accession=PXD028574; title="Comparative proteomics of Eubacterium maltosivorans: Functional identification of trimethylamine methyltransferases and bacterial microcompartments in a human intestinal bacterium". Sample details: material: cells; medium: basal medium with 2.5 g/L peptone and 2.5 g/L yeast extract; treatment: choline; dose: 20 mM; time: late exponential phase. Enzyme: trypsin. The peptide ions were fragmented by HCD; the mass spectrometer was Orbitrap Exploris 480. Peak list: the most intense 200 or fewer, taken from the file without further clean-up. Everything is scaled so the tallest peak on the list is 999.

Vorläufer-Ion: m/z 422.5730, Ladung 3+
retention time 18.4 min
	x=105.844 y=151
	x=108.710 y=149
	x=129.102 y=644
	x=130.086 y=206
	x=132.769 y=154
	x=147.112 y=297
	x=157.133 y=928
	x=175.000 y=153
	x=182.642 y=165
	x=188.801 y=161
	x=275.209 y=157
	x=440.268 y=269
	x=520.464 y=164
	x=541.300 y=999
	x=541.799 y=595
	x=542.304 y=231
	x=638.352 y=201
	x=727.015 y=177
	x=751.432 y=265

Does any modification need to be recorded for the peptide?
No modifications to list.

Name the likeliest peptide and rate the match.
- ALSDKLEAYKK (0.99)

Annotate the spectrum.
541.300 [y9^2], 157.133 [a2], 129.102 [y1-H2O], 541.799 [y9^2 isotope], 147.112 [y1], 440.268 [y7^2], 751.432 [y6], 542.304 [y9^2 2nd isotope], 130.086 [y1-NH3], 638.352 [y5], 275.209 [y2]